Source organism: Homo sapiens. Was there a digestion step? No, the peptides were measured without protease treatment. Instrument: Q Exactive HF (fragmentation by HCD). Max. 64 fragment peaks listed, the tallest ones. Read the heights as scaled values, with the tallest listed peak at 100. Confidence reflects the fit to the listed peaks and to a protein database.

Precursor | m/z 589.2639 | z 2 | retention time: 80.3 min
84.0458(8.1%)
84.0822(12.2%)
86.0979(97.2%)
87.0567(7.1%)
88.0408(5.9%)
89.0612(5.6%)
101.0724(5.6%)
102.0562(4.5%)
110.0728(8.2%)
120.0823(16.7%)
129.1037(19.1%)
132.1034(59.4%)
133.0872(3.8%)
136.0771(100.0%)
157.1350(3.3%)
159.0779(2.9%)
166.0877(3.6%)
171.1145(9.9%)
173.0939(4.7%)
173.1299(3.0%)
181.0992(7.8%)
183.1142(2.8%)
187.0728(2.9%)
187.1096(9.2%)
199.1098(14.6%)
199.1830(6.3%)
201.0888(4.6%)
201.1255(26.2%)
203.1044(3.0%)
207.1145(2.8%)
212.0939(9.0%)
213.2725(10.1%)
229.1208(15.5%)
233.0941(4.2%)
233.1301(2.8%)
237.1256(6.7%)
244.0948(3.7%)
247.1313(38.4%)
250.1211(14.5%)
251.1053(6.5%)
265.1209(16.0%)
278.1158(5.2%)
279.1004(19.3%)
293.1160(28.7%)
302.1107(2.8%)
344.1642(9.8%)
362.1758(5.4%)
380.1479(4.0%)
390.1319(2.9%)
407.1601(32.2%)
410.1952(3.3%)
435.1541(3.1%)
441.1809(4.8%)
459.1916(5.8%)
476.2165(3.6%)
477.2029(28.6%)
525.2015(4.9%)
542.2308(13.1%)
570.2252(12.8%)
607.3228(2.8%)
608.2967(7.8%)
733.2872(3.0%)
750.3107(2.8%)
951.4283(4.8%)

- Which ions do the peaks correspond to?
  y1 (132.10), y2 (247.13), y3 (410.20), y5 (608.30), b2 (293.12), b3 (407.16), b4 (570.23), y2-H2O (229.12), b3-NH3 (390.13), b6-H2O (750.31), a2 (265.12), a4 (542.23), int PT-CO (171.11), int PT-H2O (181.10), int PT (199.11), int EN (244.09), int NY-CO (250.12), int YD-CO (251.11), int NY (278.12), int YD (279.10), int YPT-H2O (344.16), int YPT (362.18), int TYD (380.15), int NYPT (476.22), int PTYD (477.20), imm E-H2O (84.05), imm L/I (86.10), imm N (87.06), imm D (88.04), imm E (102.06), imm Y (136.08)

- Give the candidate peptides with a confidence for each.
    YENYPTYDL (prob. 99%)

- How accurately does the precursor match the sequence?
  Computed m/z 589.2560, giving +13.3 ppm error.

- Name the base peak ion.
  m/z 136.0771 is assigned as imm Y, that is, the immonium ion of tyrosine.